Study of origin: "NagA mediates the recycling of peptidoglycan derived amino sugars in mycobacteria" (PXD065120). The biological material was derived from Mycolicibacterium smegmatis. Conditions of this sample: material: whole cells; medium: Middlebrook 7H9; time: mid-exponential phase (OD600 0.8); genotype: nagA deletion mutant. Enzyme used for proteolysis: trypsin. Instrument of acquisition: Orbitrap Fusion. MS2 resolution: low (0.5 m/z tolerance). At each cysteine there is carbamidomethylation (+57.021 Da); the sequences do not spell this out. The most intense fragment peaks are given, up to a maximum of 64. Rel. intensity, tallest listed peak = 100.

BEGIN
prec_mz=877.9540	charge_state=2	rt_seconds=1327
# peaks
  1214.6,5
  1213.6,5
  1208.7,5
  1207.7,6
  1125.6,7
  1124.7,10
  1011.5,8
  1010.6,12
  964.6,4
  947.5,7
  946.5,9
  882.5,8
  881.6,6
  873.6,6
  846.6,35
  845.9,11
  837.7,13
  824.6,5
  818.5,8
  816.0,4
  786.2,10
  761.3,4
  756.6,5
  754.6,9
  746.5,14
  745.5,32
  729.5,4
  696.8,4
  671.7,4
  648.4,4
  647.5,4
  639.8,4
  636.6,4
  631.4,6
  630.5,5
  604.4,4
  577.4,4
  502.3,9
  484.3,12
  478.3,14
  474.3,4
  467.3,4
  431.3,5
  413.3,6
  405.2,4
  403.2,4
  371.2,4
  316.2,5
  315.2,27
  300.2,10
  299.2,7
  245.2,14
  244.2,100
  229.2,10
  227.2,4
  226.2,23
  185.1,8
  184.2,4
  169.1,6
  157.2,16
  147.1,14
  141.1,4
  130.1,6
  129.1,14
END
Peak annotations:
147.1	y1 +K
244.2	y2 +P
315.2	y3 +A
478.3	y4 +Y
577.4	y5 +V
648.4	y6 +A
745.5	y7 +P
873.6	y8 +K
1010.6	y9 +H
1124.7	y11 +GG
786.2	y15 2+
185.1	b2 +AI
299.2	b3 +N
413.3	b4 +N
484.3	b5 +A
882.5	b9
129.1	y1-H2O
226.2	y2-H2O
467.3	b5-NH3
157.2	a2
746.5	y7 13C
1011.5	y9 13C
1125.6	y11 13C
What it could be:
* AINNAM[Oxidation]GGHKPAVYAPK: confident, 99%
Molecular formula: C77H123N23O22S; Calculated mass: 1753.8934 Da; Mass error: +0.0 ppm; Explained intensity: 57%; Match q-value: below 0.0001; Protein match: 3-oxoacyl-[acyl-carrier-protein] synthase 2 (MSMEG_4328, A0R0B5); Protein's organism: Mycolicibacterium smegmatis; Stretches of unproven order: A1-I2